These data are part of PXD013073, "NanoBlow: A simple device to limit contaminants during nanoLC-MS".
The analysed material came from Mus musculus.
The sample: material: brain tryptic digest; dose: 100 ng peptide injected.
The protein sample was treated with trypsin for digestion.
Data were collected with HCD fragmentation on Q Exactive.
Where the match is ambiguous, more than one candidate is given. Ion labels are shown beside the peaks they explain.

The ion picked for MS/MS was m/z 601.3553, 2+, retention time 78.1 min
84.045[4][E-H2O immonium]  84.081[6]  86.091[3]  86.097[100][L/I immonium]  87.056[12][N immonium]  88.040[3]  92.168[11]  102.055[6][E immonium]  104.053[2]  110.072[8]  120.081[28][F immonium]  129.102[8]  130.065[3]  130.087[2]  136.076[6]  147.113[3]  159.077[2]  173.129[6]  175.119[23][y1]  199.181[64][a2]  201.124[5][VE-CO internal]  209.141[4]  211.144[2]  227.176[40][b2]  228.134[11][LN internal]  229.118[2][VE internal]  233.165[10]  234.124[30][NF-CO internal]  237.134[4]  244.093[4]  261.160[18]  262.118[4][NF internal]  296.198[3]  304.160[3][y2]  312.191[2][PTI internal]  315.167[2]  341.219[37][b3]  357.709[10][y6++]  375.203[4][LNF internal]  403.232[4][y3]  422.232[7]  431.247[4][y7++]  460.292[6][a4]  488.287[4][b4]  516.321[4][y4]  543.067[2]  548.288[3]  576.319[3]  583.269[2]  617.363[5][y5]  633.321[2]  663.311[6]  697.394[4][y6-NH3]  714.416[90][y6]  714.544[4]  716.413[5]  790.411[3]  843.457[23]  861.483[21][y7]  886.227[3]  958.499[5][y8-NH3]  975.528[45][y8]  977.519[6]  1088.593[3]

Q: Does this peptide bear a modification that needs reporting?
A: No.

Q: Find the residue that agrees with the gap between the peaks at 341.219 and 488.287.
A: With a residue mass of 147.068, phenylalanine (F) matches the gap of 147.068.

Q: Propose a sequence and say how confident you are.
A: LLNFPTIVER
Certainty: 0.99

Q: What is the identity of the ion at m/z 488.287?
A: The peak at m/z 488.287 is assigned to b4, which represents the first 4 residues (LLNF), charge 1+.

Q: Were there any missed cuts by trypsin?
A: No missed sites.